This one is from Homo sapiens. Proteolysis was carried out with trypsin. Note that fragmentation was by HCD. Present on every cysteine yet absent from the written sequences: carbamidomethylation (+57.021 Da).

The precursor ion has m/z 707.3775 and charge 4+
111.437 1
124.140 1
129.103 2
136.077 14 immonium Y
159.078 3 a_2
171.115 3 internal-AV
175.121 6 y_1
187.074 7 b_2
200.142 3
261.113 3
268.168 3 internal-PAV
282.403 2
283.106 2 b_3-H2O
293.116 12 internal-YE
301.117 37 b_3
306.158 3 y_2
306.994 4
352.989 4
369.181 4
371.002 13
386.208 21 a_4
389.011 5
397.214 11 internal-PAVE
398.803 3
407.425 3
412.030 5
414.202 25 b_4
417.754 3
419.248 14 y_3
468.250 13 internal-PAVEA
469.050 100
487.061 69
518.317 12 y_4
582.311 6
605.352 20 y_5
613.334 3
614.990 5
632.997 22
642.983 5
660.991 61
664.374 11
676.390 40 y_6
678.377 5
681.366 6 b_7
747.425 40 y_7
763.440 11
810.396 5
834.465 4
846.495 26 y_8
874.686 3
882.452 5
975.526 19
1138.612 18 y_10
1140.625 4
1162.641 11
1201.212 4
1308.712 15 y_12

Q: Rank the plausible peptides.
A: GENIPAVEAPVVADGVGLYEVAASVIMR [0.99]